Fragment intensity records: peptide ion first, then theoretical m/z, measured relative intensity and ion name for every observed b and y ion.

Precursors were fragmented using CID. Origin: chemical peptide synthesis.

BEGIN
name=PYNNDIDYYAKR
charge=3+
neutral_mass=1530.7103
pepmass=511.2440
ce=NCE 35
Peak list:
[175.119, 5] y1|[261.123, 8] b2|
[269.161, 6] y4²⁺|[303.214, 5] y2|
[350.692, 58] y5²⁺|[374.251, 24] y3|
[375.166, 8] b3|[408.206, 12] y6²⁺|
[464.748, 21] y7²⁺|[489.209, 9] b4|
[522.261, 3] y8²⁺|[537.314, 27] y4|
[579.283, 8] y9²⁺|[604.236, 34] b5|
[636.304, 100] y10²⁺|[679.307, 2] b11²⁺|
[700.378, 20] y5|[717.320, 3] b6|
[717.836, 69] y11²⁺|[815.405, 27] y6|
[832.347, 28] b7|[928.489, 3] y7|
[995.411, 3] b8|[1043.516, 1] y8|
[1157.559, 1] y9|[1158.474, 1] b9|
[1229.511, 1] b10
END

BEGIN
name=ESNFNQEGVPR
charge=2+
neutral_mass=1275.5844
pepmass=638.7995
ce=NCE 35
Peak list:
[217.082, 1] b2|[272.172, 100] y2|
[279.156, 1] y5²⁺|[331.125, 1] b3|
[343.185, 1] y6²⁺|[371.240, 7] y3|
[400.206, 1] y7²⁺|[428.262, 22] y4|
[473.741, 2] y8²⁺|[478.193, 3] b4|
[530.762, 10] y9²⁺|[557.304, 16] y5|
[574.278, 5] y10²⁺|[592.236, 3] b5|
[685.363, 13] y6|[720.295, 2] b6|
[799.406, 23] y7|[849.337, 5] b7|
[906.359, 2] b8|[946.474, 6] y8|
[1005.427, 37] b9|[1060.517, 3] y9|
[1102.480, 1] b10
END

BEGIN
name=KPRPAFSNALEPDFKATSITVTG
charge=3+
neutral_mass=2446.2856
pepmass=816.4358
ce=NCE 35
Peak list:
[240.158, 1] b4²⁺|[276.155, 3] y3|
[349.211, 1] b6²⁺|[377.203, 4] y4|
[382.256, 2] b3|[439.253, 1] y9²⁺|
[449.748, 1] b8²⁺|[479.309, 4] b4|
[485.267, 15] b9²⁺|[490.287, 5] y5|
[541.809, 31] b10²⁺|[550.346, 2] b5|
[570.301, 2] y11²⁺|[577.319, 4] y6|
[606.330, 100] b11²⁺|[618.827, 12] y12²⁺|
[654.857, 7] b12²⁺|[678.367, 9] y7|
[683.348, 7] y13²⁺|[697.414, 10] b6|
[712.370, 11] b13²⁺|[739.891, 18] y14²⁺|
[749.404, 7] y8|[775.409, 3] y15²⁺|
[784.446, 28] b7|[832.430, 3] y16²⁺|
[849.952, 6] b15²⁺|[875.947, 2] y17²⁺|
[877.499, 5] y9|[885.470, 8] b16²⁺|
[898.489, 3] b8|[935.994, 22] b17²⁺|
[949.481, 1] y18²⁺|[969.526, 6] b9|
[979.510, 8] b18²⁺|[984.999, 4] y19²⁺|
[1024.567, 9] y10|[1033.526, 6] y20²⁺|
[1036.052, 71] b19²⁺|[1082.611, 8] b10|
[1086.576, 55] b20²⁺|[1111.576, 7] y21²⁺|
[1136.110, 99] b21²⁺|[1139.594, 4] y11|
[1160.103, 5] y22²⁺|[1186.634, 2] b22²⁺|
[1211.653, 16] b11|[1236.647, 27] y12|
[1308.706, 1] b12|[1365.690, 6] y13|
[1423.733, 1] b13|[1478.774, 1] y14
END

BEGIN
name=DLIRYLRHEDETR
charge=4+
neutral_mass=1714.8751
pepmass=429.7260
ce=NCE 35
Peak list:
[175.119, 13] y1|[203.108, 2] y3²⁺|
[229.118, 25] b2|[249.655, 2] b4²⁺|
[260.622, 1] y4²⁺|[276.167, 62] y2|
[325.143, 3] y5²⁺|[331.187, 1] b5²⁺|
[342.202, 2] b3|[352.512, 3] y8³⁺|
[356.542, 8] b8³⁺|[393.672, 15] y6²⁺|
[399.556, 33] b9³⁺|[405.209, 48] y3|
[406.867, 7] y9³⁺|[437.898, 53] b10³⁺|
[458.901, 75] y10³⁺|[465.780, 9] b7²⁺|
[471.723, 36] y7²⁺|[480.913, 33] b11³⁺|
[496.595, 5] y11³⁺|[514.595, 9] b12³⁺|
[520.236, 28] y4|[528.265, 16] y8²⁺|
[534.290, 100] y12³⁺|[534.309, 100] b8²⁺|
[598.830, 9] b9²⁺|[609.797, 13] y9²⁺|
[649.279, 6] y5|[656.344, 6] b10²⁺|
[661.367, 3] b5|[687.847, 1] y10²⁺|
[720.865, 1] b11²⁺|[744.389, 1] y11²⁺|
[771.389, 1] b12²⁺|[774.451, 1] b6|
[786.338, 2] y6|[930.552, 2] b7
END

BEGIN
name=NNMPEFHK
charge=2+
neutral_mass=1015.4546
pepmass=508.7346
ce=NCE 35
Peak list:
[147.113, 1] y1|[229.093, 29] b2|
[284.172, 2] y2|[329.171, 1] y5²⁺|
[360.134, 30] b3|[394.692, 2] y6²⁺|
[431.240, 5] y3|[435.682, 1] b7²⁺|
[451.713, 9] y7²⁺|[457.186, 3] b4|
[560.283, 2] y4|[586.229, 1] b5|
[657.336, 100] y5|[733.297, 1] b6|
[788.376, 29] y6|[870.356, 6] b7|
[902.419, 1] y7
END

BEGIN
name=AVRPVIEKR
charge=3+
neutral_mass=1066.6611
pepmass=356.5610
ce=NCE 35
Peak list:
[152.111, 3] y2²⁺|[164.111, 1] b3²⁺|
[171.113, 8] b2|[175.119, 23] y1|
[212.637, 2] b4²⁺|[216.632, 4] y3²⁺|
[262.171, 6] b5²⁺|[273.174, 23] y4²⁺|
[303.214, 49] y2|[318.713, 6] b6²⁺|
[322.708, 1] y5²⁺|[327.214, 10] b3|
[371.235, 7] y6²⁺|[383.235, 4] b7²⁺|
[424.267, 4] b4|[432.257, 100] y3|
[447.282, 4] b8²⁺|[449.285, 90] y7²⁺|
[498.819, 31] y8²⁺|[523.335, 95] b5|
[545.341, 23] y4|[636.419, 14] b6|
[644.409, 1] y5|[741.462, 1] y6|
[765.462, 5] b7
END

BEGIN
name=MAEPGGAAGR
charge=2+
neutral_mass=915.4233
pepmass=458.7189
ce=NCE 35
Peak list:
[175.119, 7] y1|[203.085, 19] b2|
[232.140, 3] y2|[244.632, 2] y6²⁺|
[293.159, 11] y7²⁺|[303.178, 5] y3|
[332.127, 47] b3|[357.680, 12] y8²⁺|
[374.215, 2] y4|[393.199, 1] y9²⁺|
[429.180, 1] b4|[431.236, 2] y5|
[486.202, 1] b5|[488.258, 3] y6|
[543.223, 1] b6|[585.310, 100] y7|
[614.260, 2] b7|[685.297, 1] b8|
[714.353, 12] y8|[742.319, 1] b9|
[785.390, 5] y9
END

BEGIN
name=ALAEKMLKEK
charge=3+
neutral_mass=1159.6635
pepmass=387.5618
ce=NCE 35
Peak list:
[147.113, 1] y1|[185.128, 7] b2|
[202.629, 1] y3²⁺|[256.166, 1] b3|
[257.155, 1] b5²⁺|[259.171, 1] y4²⁺|
[276.155, 1] y2|[324.691, 1] y5²⁺|
[379.217, 2] b7²⁺|[404.250, 1] y3|
[443.265, 1] b8²⁺|[453.260, 3] y7²⁺|
[488.778, 100] y8²⁺|[507.786, 2] b9²⁺|
[513.303, 1] b5|[517.334, 3] y4|
[545.320, 8] y9²⁺|[644.344, 1] b6|
[648.375, 1] y5|[757.428, 1] b7|
[776.470, 1] y6|[885.523, 1] b8|
[905.512, 1] y7
END

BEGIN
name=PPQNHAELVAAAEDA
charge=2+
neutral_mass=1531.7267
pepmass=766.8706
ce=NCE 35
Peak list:
[323.171, 1] b3|[334.124, 3] y3|
[387.680, 4] b7²⁺|[405.162, 7] y4|
[437.214, 2] b4|[444.222, 15] b8²⁺|
[476.199, 9] y5|[493.756, 20] b9²⁺|
[529.275, 59] b10²⁺|[547.236, 18] y6|
[564.793, 81] b11²⁺|[574.273, 5] b5|
[600.312, 31] b12²⁺|[605.789, 2] y12²⁺|
[645.310, 8] b6|[646.304, 8] y7|
[664.833, 71] b13²⁺|[718.344, 3] y14²⁺|
[722.347, 100] b14²⁺|[759.388, 2] y8|
[774.353, 8] b7|[887.437, 18] b8|
[888.431, 8] y9|[959.468, 2] y10|
[986.505, 68] b9|[1057.542, 40] b10|
[1096.527, 1] y11|[1128.580, 36] b11|
[1199.617, 16] b12|[1210.570, 1] y12|
[1328.659, 1] b13|[1338.628, 1] y13|
[1435.681, 1] y14
END

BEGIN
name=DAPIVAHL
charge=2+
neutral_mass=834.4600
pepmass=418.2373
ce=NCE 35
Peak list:
[132.102, 1] y1|[187.071, 4] b2|
[269.161, 1] y2|[284.124, 1] b3|
[325.205, 100] y6²⁺|[340.198, 3] y3|
[360.724, 1] y7²⁺|[397.208, 2] b4|
[439.266, 3] y4|[496.277, 2] b5|
[552.350, 2] y5|[567.314, 1] b6|
[649.403, 10] y6|[704.373, 2] b7|
[720.440, 1] y7
END

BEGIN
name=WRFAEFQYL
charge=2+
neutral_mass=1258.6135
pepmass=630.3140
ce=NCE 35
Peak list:
[281.150, 1] b4²⁺|[295.165, 51] y2|
[343.188, 6] b2|[419.206, 1] b6²⁺|
[423.224, 3] y3|[483.235, 13] b7²⁺|
[490.256, 1] b3|[537.274, 1] y8²⁺|
[561.293, 6] b4|[564.767, 100] b8²⁺|
[570.292, 9] y4|[690.336, 19] b5|
[699.335, 2] y5|[770.372, 1] y6|
[837.404, 12] b6|[917.440, 5] y7|
[965.463, 90] b7|[1073.542, 1] y8|
[1128.526, 5] b8
END